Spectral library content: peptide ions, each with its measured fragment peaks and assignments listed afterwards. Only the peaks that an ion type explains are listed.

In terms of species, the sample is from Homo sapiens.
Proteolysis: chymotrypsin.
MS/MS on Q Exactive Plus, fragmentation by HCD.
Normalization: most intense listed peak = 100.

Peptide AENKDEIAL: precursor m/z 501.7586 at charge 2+
(102.055 12) "imm. E", (132.102 100) "y1", (173.091 30) "a2", (185.129 8) "y2-H2O", (201.087 20) "b2",
(203.138 55) "y2", (243.143 4) "internal-NK", (245.077 8) "internal-DE", (315.129 6) "b3", (443.220 7) "b4",
(487.212 10) "internal-ENKD", (540.243 7) "b5-H2O", (558.253 11) "b5", (659.298 5) "a6", (670.266 6) "b6-NH3",
(687.287 50) "b6", (772.378 8) "a7", (782.375 6) "b7-H2O", (783.353 8) "b7-NH3", (800.378 36) "b7",
(802.425 7) "y7", (871.404 11) "b8"
Posterior probability: 0.99

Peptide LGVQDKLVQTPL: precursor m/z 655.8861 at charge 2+
(101.071 3) "imm. Q", (171.112 4) "b2", (199.108 5) "internal-TP", (228.134 2) "internal-VQ", (229.154 100) "y2",
(244.128 2) "internal-DK", (270.180 4) "b3", (330.201 8) "y3", (398.242 3) "b4", (513.266 3) "b5",
(641.366 2) "b6", (646.875 3) "prec-H2O++", (736.430 4) "b7-H2O", (754.438 7) "b7", (853.504 7) "b8",
(913.525 2) "y8", (981.560 6) "b9", (1064.597 8) "b10-H2O", (1065.585 5) "b10-NH3", (1082.609 9) "b10"
Posterior probability: 0.99

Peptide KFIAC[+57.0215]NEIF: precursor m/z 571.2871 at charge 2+
(102.055 20) "imm. E", (120.081 100) "imm. F", (133.043 6) "imm. C(cam)", (166.086 82) "y1", (226.081 6) "internal-NE-H2O",
(244.092 15) "internal-NE", (276.170 5) "b2", (279.170 10) "y2", (357.177 4) "internal-NEI", (371.243 6) "b3-H2O",
(389.254 19) "b3", (404.122 15) "internal-C[+57.0215]NE", (432.204 9) "b7++", (460.291 13) "b4", (475.160 11) "internal-AC[+57.0215]NE",
(620.321 13) "b5", (717.333 5) "b6-NH3", (734.367 15) "b6", (846.381 11) "b7-NH3", (863.405 67) "b7",
(959.471 4) "b8-NH3", (976.491 15) "b8"
Posterior probability: 0.99